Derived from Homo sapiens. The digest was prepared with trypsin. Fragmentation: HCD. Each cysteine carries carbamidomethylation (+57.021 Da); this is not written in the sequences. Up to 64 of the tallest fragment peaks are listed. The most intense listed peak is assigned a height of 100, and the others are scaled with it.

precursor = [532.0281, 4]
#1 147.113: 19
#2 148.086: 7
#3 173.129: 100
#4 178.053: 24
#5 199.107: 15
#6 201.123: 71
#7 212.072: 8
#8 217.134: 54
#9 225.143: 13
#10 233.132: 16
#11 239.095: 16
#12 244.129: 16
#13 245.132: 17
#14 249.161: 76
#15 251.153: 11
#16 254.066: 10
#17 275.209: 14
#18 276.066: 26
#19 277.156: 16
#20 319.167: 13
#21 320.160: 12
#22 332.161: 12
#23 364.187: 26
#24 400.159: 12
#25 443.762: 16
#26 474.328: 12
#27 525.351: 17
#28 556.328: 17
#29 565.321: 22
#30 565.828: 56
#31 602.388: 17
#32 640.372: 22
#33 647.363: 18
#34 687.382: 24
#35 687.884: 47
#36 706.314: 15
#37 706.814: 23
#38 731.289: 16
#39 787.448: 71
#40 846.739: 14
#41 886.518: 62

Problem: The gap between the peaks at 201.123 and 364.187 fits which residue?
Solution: Observed difference: 163.064. Matching residue: tyrosine (Y). Residue mass: 163.063.

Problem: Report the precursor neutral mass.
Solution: Applying (m/z − 1.00728) × 4 yields 2124.083 Da.

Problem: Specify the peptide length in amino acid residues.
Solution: A total of 18 residues.

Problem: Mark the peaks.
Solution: y1 +K (147.11), y2 +K (275.21), y4 +HL (525.35), y5 +D (640.37), y6 +F (787.45), y7 +V (886.52), y7^2 (443.76), y10^2 +SGV (565.32), y12^2 +PF (687.38), b2 +SL (201.12), b3 +Y (364.19), a2 (173.13), internal-SGV (244.13), internal-LY-CO (249.16), internal-HL (251.15), internal-CD (276.07), internal-LY (277.16), internal-PFS (332.16), internal-FDH (400.16)

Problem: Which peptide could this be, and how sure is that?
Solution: SLYICDPFSGVVFDHLKK [near certain, 99%]

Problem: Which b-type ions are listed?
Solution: b2 and b3.